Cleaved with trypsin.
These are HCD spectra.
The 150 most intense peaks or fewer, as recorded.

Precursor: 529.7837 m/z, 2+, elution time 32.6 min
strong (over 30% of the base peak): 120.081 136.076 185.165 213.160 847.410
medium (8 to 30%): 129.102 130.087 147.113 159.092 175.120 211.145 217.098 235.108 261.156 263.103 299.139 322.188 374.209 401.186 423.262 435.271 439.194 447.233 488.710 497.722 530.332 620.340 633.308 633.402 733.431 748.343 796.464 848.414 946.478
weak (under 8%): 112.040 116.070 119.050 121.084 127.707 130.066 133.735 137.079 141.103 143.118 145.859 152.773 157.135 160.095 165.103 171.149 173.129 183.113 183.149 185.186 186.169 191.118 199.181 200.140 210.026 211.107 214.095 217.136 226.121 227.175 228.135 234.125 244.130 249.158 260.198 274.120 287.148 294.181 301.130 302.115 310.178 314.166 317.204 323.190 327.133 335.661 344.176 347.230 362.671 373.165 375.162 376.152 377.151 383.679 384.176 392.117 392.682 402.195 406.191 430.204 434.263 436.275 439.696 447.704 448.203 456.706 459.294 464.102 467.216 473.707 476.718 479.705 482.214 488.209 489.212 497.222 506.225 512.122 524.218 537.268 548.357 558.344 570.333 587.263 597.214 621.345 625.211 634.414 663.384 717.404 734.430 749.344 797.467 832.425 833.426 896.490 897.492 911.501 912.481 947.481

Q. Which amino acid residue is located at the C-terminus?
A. That is lysine (K).

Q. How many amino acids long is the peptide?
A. Residues: 8.

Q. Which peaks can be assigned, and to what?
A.
120.081 imm(F)
121.084 imm(F) isotope
129.102 y1-H2O
130.087 y1-NH3
136.076 imm(Y)
137.079 imm(Y) isotope
147.113 y1
235.108 a2
260.198 y2
263.103 b2
317.204 y5++
374.209 internal YPL
376.152 internal DYP
423.262 y3
633.402 y5
796.464 y6
797.467 y6 isotope

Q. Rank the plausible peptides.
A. FDYPLYIK (confidence 99%)

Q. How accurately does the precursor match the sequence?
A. The expected m/z is 529.7815, making the error +4.2 ppm.

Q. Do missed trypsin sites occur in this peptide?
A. None were missed.

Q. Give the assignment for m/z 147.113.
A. m/z 147.113 is identified as y1, representing the last residue (K), charge 1+.

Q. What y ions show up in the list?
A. y1, y2, y3, y5 and y6.